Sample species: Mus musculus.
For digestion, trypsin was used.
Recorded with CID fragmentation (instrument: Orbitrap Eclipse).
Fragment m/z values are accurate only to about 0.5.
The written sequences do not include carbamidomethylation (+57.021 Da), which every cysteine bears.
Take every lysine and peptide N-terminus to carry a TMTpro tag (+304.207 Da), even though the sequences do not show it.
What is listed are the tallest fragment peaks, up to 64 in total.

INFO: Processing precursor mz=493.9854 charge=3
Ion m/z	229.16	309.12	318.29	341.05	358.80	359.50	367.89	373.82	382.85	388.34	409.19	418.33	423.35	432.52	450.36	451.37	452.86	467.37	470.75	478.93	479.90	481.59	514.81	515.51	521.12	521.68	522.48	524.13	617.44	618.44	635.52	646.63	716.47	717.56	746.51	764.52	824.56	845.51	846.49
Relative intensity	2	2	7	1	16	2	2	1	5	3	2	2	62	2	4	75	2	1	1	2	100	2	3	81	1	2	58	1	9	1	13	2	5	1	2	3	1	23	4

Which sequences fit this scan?
LAQVELAK
Probability correct: 99%

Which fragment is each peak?
479.90 = b6++, 515.51 = b7++, 451.37 = y1, 423.35 = b5++, 522.48 = y2, 845.51 = b5, 358.80 = b4++, 635.52 = y3, 617.44 = b3, 318.29 = y3++, 382.85 = y4++, 716.47 = b4, 846.49 = b5 iso1, 764.52 = y4, 432.52 = y5++, 717.56 = b4 iso1, 618.44 = b3 iso1